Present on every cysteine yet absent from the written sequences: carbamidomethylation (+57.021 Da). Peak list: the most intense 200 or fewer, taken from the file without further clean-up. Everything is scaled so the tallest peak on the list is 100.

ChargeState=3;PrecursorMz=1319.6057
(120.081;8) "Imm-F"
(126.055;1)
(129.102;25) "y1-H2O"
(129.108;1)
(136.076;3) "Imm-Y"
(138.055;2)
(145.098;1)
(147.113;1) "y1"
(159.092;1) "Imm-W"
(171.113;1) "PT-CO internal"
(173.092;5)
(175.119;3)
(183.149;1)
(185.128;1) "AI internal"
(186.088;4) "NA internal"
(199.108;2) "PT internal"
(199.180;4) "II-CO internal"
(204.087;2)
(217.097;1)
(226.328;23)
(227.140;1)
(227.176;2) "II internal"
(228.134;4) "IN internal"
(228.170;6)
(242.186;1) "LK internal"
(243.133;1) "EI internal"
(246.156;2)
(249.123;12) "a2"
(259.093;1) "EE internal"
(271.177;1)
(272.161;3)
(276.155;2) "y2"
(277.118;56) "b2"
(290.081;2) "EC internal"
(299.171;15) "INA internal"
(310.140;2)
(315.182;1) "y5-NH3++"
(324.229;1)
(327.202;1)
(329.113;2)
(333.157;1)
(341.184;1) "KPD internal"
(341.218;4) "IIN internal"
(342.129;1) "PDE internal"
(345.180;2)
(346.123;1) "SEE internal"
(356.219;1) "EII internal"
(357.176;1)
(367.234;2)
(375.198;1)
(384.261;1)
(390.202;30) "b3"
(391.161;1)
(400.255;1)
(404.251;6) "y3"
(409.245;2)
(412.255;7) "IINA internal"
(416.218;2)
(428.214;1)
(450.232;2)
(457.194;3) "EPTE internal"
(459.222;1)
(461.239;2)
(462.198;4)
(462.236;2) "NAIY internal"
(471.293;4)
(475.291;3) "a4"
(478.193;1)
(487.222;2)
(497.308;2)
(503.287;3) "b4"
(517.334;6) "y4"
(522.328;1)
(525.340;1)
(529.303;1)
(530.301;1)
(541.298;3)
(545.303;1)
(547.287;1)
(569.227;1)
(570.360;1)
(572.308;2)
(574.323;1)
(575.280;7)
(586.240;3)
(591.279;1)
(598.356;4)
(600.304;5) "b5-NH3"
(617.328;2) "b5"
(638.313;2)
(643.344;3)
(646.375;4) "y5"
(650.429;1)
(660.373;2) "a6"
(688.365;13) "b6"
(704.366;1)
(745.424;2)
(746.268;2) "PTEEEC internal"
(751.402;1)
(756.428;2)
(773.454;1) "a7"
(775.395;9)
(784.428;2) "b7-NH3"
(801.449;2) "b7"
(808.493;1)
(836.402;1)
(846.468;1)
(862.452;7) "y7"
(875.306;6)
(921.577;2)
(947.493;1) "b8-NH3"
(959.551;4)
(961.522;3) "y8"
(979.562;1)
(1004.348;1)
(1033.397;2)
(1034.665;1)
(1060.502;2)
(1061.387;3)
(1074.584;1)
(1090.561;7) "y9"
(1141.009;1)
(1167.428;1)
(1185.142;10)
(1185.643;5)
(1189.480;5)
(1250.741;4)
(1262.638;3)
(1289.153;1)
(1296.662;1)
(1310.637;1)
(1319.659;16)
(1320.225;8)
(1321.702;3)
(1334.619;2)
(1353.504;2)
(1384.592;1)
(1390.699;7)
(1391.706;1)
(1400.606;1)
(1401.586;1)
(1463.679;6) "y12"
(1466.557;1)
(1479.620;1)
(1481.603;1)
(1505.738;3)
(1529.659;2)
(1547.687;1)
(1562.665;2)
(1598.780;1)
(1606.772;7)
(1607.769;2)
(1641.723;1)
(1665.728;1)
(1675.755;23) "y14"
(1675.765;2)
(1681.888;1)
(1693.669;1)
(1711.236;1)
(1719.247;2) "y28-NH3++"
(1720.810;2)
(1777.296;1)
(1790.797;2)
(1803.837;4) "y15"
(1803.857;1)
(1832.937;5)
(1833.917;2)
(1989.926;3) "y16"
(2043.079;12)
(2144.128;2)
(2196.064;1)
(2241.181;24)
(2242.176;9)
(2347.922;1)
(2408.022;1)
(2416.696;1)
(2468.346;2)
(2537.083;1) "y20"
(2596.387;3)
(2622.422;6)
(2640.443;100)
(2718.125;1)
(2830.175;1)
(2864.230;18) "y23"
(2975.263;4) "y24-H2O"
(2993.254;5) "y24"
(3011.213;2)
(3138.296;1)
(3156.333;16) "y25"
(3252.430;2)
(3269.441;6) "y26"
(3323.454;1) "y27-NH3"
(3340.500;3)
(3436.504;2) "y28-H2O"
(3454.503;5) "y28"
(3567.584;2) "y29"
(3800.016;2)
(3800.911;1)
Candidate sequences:
1) FEIINAIYEPTEEECEWKPDEEDEVSEELKEK, probability 0.90
Chemical formula: C173H258N38O66S | Calculated mass: 3955.7721 Da | Mass error: +5.9 ppm | Matched intensity: 44% | Cleavages seen: 21 of 31 | Precursor neutral mass: 3955.795 Da | Order not shown by the fragments: F1-E2, P10-E12, E13-E16, P19-D20, E21-D23, S26-E27

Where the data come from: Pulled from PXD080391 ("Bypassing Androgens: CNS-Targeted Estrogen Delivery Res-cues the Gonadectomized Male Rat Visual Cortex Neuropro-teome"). The sample comes from Rattus norvegicus. Visual cortex homogenized in 8 M urea, reduced, alkylated, trypsin digested, C18 cleanup; nanoLC on PepMap Neo C18 with Orbitrap Exploris 480, positive mode, DDA (90 min gradient) and DIA (60 min, variable 8 m/z windows). Digestion: trypsin. Analysis was carried out on Orbitrap Exploris 480.